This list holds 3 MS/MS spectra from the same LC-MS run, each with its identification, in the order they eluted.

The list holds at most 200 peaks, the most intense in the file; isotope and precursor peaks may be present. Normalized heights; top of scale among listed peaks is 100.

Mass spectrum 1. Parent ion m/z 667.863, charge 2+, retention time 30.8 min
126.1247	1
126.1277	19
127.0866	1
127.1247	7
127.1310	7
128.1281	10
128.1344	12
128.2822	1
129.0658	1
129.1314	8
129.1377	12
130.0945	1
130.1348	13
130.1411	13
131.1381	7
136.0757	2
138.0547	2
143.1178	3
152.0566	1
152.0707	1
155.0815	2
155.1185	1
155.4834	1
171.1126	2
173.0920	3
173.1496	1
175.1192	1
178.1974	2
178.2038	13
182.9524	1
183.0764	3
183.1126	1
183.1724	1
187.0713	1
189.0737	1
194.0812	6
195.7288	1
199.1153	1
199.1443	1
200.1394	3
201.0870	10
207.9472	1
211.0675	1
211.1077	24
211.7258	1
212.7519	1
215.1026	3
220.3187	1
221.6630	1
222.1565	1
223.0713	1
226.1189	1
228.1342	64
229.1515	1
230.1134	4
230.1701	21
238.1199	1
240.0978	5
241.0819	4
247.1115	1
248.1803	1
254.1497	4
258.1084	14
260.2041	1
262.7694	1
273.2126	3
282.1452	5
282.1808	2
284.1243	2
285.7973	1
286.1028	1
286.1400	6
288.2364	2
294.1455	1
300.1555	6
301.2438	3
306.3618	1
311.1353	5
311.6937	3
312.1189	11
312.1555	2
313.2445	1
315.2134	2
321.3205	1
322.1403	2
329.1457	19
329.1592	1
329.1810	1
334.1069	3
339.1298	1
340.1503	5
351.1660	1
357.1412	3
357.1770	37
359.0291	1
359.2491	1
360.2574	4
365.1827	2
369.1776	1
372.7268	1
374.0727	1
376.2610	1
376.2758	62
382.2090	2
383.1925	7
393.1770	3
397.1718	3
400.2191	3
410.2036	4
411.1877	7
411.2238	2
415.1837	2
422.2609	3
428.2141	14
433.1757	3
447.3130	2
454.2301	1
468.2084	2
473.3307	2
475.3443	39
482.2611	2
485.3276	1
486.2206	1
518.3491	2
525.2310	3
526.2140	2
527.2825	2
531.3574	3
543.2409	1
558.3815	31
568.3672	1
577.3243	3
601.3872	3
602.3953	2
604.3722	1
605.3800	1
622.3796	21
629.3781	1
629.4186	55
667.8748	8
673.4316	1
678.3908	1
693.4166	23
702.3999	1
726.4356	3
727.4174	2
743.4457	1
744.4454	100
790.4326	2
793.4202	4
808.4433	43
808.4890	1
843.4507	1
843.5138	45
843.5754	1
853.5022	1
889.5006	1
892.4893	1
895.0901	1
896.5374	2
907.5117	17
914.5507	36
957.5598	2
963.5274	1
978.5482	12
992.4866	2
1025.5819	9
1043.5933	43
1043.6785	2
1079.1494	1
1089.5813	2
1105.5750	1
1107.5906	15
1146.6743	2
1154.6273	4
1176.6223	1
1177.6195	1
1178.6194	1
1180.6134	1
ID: VQEAVDAM[Oxidation]VK[TMT6plex] (99%)
Elemental formula: C54[13C]4H100N13[15N]O19S | Precursor neutral mass: 1333.711 Da | Residues whose order the peaks leave open: V1-Q2
Fragment ions: 126.1247 is tag reporter; 126.1277 is tag reporter; 127.1247 is tag reporter; 127.1310 is tag reporter; 128.1281 is tag reporter; 128.1344 is tag reporter; 129.1314 is tag reporter; 129.1377 is tag reporter; 130.1348 is tag reporter; 130.1411 is tag reporter; 131.1381 is tag reporter; 143.1178 is int AV-CO; 171.1126 is int AV; 173.0920 is int EA-CO; 183.0764 is int EA-H2O; 187.0713 is int DA; 200.1394 is a2; 201.0870 is int EA; 211.1077 is b2-NH3; 215.1026 is int VD; 228.1342 is b2; 230.1134 is int QE-CO; 230.1701 is intact tag; 240.0978 is int QE-H2O; 247.1115 is int M[Oxidation]V; 258.1084 is int QE; 282.1452 is int EAV-H2O; 286.1400 is int AVD; 300.1555 is int EAV; 311.1353 is int QEA-H2O; 329.1457 is int QEA; 329.1810 is a3; 334.1069 is int DAM[Oxidation]; 340.1503 is b3-NH3; 357.1770 is b3; 359.2491 is y1-NH3; 376.2758 is y1; 400.2191 is a4; 410.2036 is b4-H2O; 411.1877 is b4-NH3; 415.1837 is int EAVD; 428.2141 is b4; 433.1757 is int VDAM[Oxidation]; 475.3443 is y2; 527.2825 is b5; 558.3815 is y3-CH4SO; 604.3722 is y3-H2O; 622.3796 is y3; 629.4186 is y4-CH4SO; 693.4166 is y4; 744.4454 is y5-CH4SO; 790.4326 is y5-H2O; 808.4433 is y5; 843.5138 is y6-CH4SO; 889.5006 is y6-H2O; 907.5117 is y6; 914.5507 is y7-CH4SO; 978.5482 is y7; 1043.5933 is y8-CH4SO; 1089.5813 is y8-H2O; 1107.5906 is y8

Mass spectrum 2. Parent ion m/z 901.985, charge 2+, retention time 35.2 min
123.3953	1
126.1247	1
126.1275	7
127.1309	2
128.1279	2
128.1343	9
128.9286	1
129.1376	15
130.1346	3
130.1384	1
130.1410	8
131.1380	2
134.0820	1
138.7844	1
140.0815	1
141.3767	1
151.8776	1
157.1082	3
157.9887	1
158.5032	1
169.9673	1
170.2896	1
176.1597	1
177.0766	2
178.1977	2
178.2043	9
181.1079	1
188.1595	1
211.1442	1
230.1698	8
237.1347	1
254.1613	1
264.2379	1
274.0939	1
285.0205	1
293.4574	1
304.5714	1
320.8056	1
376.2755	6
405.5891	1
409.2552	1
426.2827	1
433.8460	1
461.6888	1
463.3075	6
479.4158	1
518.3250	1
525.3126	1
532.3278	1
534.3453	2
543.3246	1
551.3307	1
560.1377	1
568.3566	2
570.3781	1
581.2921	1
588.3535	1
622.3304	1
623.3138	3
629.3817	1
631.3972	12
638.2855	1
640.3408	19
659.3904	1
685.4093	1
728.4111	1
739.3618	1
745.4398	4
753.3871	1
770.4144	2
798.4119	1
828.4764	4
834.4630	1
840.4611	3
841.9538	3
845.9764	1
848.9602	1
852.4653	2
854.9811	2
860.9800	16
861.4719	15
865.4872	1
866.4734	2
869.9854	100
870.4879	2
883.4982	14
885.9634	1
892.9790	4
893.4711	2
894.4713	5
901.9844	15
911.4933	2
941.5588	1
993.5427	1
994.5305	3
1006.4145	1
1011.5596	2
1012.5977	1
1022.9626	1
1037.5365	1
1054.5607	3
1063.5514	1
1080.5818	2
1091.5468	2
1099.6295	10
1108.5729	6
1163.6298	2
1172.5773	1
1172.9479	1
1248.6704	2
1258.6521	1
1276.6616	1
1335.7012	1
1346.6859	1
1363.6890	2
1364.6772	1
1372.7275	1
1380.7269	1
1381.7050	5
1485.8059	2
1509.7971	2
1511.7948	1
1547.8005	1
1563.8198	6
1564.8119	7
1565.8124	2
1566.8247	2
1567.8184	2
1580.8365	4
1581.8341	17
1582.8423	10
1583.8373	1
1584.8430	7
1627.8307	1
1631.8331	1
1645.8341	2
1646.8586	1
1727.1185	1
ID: RPISADSAIM[Oxidation]NPASK[TMT6plex] (99%)
Elemental formula: C73[13C]4H132N21[15N]O25S | Precursor neutral mass: 1801.955 Da | Residues whose order the peaks leave open: I3-A5, S7-A8
Fragment ions: 126.1247 is tag reporter; 126.1275 is tag reporter; 127.1309 is tag reporter; 128.1279 is tag reporter; 128.1343 is tag reporter; 129.1376 is tag reporter; 130.1346 is tag reporter; 130.1384 is tag reporter; 130.1410 is tag reporter; 131.1380 is tag reporter; 230.1698 is intact tag; 237.1347 is b2-NH3; 254.1613 is b2; 376.2755 is y1; 463.3075 is y2; 525.3126 is b5; 534.3453 is y3; 622.3304 is b6-H2O; 623.3138 is b6-NH3; 631.3972 is y4; 640.3408 is b6; 728.4111 is y5-NH3; 745.4398 is y5; 770.4144 is a8; 798.4119 is b8; 828.4764 is y6-CH4SO; 869.9854 is precursor-CH4SO++; 870.4879 is precursor-CH4SO++ isotope; 883.4982 is a9; 892.9790 is precursor-H2O++; 894.4713 is b9-NH3; 901.9844 is precursor++; 911.4933 is b9; 941.5588 is y7-CH4SO; 994.5305 is b10-CH4SO; 1012.5977 is y8-CH4SO; 1099.6295 is y9-CH4SO; 1108.5729 is b11-CH4SO; 1163.6298 is y9; 1172.5773 is b11; 1276.6616 is b13-CH4SO; 1363.6890 is b14-CH4SO; 1372.7275 is y12-CH4SO; 1485.8059 is y13-CH4SO; 1646.8586 is y14

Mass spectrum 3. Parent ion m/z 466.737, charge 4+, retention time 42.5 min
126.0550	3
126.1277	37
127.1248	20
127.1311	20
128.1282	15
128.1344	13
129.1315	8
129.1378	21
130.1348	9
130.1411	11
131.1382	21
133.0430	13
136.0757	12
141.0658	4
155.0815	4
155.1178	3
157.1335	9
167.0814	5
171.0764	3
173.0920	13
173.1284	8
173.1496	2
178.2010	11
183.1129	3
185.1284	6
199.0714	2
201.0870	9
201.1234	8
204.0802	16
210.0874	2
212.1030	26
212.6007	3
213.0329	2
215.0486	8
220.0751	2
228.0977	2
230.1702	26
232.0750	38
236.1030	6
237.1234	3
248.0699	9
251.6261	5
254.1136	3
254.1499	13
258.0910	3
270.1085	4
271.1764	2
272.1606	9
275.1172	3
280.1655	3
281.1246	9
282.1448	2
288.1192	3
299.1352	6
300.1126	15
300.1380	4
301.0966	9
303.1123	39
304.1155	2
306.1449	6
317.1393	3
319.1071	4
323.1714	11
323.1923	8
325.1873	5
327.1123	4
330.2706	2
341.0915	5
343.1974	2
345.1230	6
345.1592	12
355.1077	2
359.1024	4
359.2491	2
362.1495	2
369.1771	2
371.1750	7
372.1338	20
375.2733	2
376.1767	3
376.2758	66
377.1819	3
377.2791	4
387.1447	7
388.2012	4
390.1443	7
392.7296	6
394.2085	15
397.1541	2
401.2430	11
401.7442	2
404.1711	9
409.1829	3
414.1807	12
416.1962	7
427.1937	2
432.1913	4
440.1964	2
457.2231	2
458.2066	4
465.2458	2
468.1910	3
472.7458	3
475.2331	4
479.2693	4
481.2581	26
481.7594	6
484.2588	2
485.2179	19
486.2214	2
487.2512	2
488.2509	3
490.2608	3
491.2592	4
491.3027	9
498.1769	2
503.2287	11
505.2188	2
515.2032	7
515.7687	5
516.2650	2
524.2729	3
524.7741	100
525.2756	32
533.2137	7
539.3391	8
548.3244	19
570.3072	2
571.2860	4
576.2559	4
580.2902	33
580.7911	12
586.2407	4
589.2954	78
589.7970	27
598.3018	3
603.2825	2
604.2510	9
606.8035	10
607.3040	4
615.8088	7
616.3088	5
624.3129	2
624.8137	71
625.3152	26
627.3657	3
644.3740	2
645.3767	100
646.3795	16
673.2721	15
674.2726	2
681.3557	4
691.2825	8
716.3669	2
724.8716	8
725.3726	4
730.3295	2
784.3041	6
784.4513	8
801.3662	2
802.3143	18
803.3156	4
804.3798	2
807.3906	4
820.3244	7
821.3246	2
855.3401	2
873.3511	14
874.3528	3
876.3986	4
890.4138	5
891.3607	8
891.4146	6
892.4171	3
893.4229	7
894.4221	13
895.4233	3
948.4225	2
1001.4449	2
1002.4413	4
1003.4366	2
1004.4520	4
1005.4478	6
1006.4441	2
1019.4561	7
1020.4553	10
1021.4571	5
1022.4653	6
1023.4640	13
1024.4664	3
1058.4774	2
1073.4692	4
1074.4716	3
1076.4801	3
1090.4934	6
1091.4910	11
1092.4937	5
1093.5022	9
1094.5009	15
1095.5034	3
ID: AC[Carbamidomethyl]ALSIAESC[Carbamidomethyl]RPGDK[TMT6plex] (99%)
Elemental formula: C73[13C]4H131N22[15N]O26S2 | Precursor neutral mass: 1862.919 Da | Residues whose order the peaks leave open: none
Fragment ions: 126.1277 is tag reporter; 127.1248 is tag reporter; 127.1311 is tag reporter; 128.1282 is tag reporter; 128.1344 is tag reporter; 129.1315 is tag reporter; 129.1378 is tag reporter; 130.1348 is tag reporter; 130.1411 is tag reporter; 131.1382 is tag reporter; 133.0430 is imm C(cam); 155.0815 is int PG; 157.1335 is int AL-CO; 173.0920 is int AE-CO; 173.1284 is int LS-CO; 183.1129 is int LS-H2O; 185.1284 is int AL; 201.0870 is int AE; 201.1234 is int LS; 204.0802 is a2; 220.0751 is int SC[Carbamidomethyl]-CO; 230.1702 is intact tag; 232.0750 is b2; 248.0699 is int SC[Carbamidomethyl]; 254.1499 is int ALS-H2O; 270.1085 is int PGD; 272.1606 is int ALS; 275.1172 is a3; 288.1192 is int AES; 303.1123 is b3; 304.1155 is b3 isotope; 317.1393 is int C[Carbamidomethyl]R; 323.1923 is y4++; 345.1592 is int C[Carbamidomethyl]AL; 359.2491 is y1-NH3; 376.2758 is y1; 377.2791 is y1 isotope; 388.2012 is a4; 392.7296 is y5-NH3++; 401.2430 is y5++; 401.7442 is y5++ isotope; 404.1711 is int SC[Carbamidomethyl]R; 416.1962 is b4; 432.1913 is int C[Carbamidomethyl]ALS; 472.7458 is y6-NH3++; 475.2331 is a5; 481.2581 is y6++; 481.7594 is y6++ isotope; 485.2179 is b5-H2O; 486.2214 is b5-H2O isotope; 491.3027 is y2; 503.2287 is b5; 515.7687 is y7-H2O++; 524.7741 is y7++; 525.2756 is y7++ isotope; 533.2137 is int ESC[Carbamidomethyl]R; 548.3244 is y3; 580.2902 is y8-H2O++; 580.7911 is y8-H2O++ isotope; 589.2954 is y8++; 589.7970 is y8++ isotope; 598.3018 is y14+++; 615.8088 is y9-H2O++; 616.3088 is y9-H2O++ isotope; 624.8137 is y9++; 625.3152 is y9++ isotope; 627.3657 is y4-H2O; 645.3767 is y4; 646.3795 is y4 isotope; 681.3557 is y10++; 724.8716 is y11++; 725.3726 is y11++ isotope; 784.4513 is y5-NH3

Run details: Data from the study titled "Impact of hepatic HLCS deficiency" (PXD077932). Species sampled: Mus musculus. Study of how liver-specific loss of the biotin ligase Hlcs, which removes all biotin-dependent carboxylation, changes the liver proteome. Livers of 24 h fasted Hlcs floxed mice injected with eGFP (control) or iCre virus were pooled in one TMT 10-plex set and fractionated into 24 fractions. Sample conditions: run type: fraction series; material: liver; genotype: Hlcs floxed; time: 24 h fasted; tmt mix: eGFP-injected control and iCre-injected Hlcs liver knockout; fraction: 21. Peptides were produced with trypsin as the protease. Run on Orbitrap Fusion Lumos, fragmented with HCD.